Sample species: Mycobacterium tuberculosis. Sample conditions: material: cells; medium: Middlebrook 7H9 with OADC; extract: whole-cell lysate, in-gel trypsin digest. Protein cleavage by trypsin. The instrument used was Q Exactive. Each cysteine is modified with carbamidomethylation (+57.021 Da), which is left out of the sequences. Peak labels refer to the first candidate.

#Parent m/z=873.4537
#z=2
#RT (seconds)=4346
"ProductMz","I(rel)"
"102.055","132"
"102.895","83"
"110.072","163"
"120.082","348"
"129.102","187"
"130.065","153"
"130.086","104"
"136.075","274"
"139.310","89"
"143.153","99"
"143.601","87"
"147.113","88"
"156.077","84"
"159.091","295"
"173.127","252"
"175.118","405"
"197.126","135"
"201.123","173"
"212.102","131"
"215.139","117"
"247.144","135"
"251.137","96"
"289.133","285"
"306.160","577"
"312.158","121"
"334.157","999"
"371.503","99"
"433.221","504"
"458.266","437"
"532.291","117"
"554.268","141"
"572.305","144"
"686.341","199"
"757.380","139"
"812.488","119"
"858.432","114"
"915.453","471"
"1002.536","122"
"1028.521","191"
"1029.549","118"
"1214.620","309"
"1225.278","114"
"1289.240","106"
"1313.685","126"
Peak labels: 120.082 [imm F] | 129.102 [y1-H2O] | 130.086 [y1-NH3] | 147.113 [y1] | 159.091 [imm W] | 212.102 [int NP] | 247.144 [int FV] | 306.160 [a2] | 312.158 [int PVD] | 334.157 [b2] | 433.221 [b3] | 458.266 [y4] | 532.291 [b4] | 572.305 [y5] | 686.341 [y6] | 757.380 [y7] | 858.432 [y8] | 915.453 [y9] | 1028.521 [y10] | 1214.620 [y11] | 1313.685 [y12]
ID: WFVVWLGTANNPVDK, probability 99%
Modified residues: none; Elemental formula: C84H120N20O21; Calculated monoisotopic mass: 1744.8937 Da; Mass error: -0.5 ppm; Bonds covered: 11 of 14; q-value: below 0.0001; Residues whose order the peaks leave open: W1-F2, P12-D14